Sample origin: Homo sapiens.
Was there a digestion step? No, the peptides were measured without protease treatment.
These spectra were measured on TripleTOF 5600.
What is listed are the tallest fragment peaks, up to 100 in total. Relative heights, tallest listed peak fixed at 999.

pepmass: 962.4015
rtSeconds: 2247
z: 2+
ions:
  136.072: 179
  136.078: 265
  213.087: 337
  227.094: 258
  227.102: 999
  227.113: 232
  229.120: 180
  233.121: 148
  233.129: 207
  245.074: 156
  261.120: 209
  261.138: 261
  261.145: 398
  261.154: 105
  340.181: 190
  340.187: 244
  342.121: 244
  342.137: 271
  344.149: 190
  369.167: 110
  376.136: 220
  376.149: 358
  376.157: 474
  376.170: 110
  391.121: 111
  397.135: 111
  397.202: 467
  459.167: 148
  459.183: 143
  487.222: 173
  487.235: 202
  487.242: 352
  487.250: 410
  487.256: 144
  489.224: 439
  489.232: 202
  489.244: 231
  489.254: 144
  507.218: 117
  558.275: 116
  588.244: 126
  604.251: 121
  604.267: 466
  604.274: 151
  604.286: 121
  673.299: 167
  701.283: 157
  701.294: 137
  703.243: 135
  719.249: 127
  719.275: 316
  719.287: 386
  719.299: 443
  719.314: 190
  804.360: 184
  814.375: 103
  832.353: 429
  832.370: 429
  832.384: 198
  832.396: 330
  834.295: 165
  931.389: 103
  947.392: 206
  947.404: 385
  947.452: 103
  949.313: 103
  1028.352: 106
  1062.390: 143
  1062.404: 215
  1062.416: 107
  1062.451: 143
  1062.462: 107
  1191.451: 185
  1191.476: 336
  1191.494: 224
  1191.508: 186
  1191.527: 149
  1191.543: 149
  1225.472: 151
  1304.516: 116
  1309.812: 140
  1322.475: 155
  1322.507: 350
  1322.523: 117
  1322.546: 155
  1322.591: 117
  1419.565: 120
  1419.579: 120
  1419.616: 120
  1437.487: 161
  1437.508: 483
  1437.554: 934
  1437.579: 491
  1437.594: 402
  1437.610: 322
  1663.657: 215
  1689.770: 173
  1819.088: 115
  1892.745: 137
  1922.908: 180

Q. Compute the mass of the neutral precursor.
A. Applying (m/z − 1.00728) × 2 yields 1922.788 Da.

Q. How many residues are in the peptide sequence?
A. 16 amino acid residues.

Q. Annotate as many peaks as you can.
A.
b12+: 1437.554
b5+: 604.267
b7+: 832.370
y2+: 261.145
b6+: 719.287
b8+: 947.404
b3+: 376.149
y4+: 487.242
b11+: 1322.507
b2+: 213.087
b10+: 1191.476
imm(Y): 136.078
internal PEI: 340.187
b14+: 1663.657
b4+: 489.232
internal LDD: 344.149
b6-H2O+: 701.283
internal DDID: 459.167
b11-H2O+: 1304.516
b9+: 1062.416
b7-H2O+: 814.375

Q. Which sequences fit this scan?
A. DPYLDDIDDEMDPEIE (prob. 90%)

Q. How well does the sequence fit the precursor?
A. The m/z calculates to 962.3880, so the error is +14.0 ppm.

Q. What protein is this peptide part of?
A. Polyadenylate-binding protein-interacting protein 1 (PAIP1, Q9H074), residues 448 to 463.

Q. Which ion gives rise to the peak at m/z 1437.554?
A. For m/z 1437.554, the assignment is b12+: the first 12 residues (DPYLDDIDDEMD), charge 1+.

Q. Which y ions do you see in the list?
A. y2 and y4.